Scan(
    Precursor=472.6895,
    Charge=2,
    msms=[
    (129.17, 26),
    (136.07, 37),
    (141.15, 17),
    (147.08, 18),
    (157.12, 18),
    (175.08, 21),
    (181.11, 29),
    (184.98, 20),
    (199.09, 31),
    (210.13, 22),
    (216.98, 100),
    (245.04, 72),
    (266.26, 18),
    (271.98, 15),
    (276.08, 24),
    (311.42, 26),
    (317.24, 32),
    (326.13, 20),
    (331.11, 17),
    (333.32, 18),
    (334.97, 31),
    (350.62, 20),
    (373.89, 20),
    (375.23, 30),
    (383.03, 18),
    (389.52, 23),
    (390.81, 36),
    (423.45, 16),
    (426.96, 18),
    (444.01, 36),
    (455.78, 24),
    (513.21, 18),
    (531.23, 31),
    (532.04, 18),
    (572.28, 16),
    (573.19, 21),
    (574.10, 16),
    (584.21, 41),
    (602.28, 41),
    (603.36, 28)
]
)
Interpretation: DEAS[Phospho]SVTR - tentative; DEASS[Phospho]VTR - speculative
Observed mass: 943.364 Da
Assignments, assuming the first:
ion	m/z
y1 +R	175.08
y2 +T	276.08
y3 +V	375.23
y6^2+ +AS[Phospho]S	350.62
b2 +DE	245.04
y1-H2O	157.12
y5-H3PO4	531.23
y6-H3PO4	602.28
a2	216.98

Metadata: Sampled organism(s): Mus musculus. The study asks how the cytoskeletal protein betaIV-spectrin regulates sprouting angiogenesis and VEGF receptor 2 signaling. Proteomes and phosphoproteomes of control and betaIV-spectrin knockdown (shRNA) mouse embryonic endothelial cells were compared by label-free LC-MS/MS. Measurements were performed with Orbitrap Fusion Lumos as the instrument. Expect fragment mass errors of up to 0.5 m/z.